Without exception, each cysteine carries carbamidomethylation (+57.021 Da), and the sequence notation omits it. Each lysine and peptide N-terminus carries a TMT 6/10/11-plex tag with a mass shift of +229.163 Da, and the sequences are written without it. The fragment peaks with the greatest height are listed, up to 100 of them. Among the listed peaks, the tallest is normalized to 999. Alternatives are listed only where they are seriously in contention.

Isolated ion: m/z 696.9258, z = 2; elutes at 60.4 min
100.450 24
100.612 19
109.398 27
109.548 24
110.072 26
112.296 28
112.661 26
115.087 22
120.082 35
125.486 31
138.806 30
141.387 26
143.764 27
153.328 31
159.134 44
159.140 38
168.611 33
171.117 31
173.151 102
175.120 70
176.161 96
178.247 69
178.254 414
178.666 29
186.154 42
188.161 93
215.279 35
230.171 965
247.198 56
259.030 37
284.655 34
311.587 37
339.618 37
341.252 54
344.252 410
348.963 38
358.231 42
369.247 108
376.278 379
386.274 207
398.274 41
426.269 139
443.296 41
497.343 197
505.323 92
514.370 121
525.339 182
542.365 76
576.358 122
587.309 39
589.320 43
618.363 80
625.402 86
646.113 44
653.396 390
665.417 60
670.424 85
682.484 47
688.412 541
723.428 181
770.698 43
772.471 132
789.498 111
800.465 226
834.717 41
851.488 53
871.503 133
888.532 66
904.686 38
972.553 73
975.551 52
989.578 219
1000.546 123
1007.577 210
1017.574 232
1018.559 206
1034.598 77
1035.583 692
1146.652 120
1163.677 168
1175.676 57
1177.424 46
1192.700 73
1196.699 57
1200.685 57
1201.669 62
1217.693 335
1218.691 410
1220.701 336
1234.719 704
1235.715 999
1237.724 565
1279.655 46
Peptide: RGVQFAEK [secure, 99%]
Modifications: only the fixed ones
Precursor error: +5.7 ppm
Share of listed intensity explained: 36%
From protein: Methyl-accepting chemotaxis sensory transducer (Dhaf_4362, B8FVG5)
Stretches of unproven order: none
Annotation: 376.28 is y1, 505.32 is y2, 576.36 is y3, 723.43 is y4, 851.49 is y5, 1007.58 is y7, 386.27 is b1, 443.30 is b2, 542.37 is b3, 670.42 is b4, 888.53 is b6, 1017.57 is b7, 426.27 is b2-NH3, 525.34 is b3-NH3, 653.40 is b4-NH3, 800.47 is b5-NH3, 871.50 is b6-NH3, 1000.55 is b7-NH3, 514.37 is a3, 989.58 is a7, 688.41 is precursor-NH3²⁺, 120.08 is imm. F, 230.17 is intact tag

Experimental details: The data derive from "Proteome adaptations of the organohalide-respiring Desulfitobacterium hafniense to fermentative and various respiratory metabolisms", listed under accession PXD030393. Sample from Desulfitobacterium hafniense DCB-2. The sample: strain: DCB-2; material: cells; extract: OFF-Gel peptide fraction; fraction: 12. Digest: trypsin. Precursors were fragmented using HCD; instrument: Orbitrap Fusion Lumos.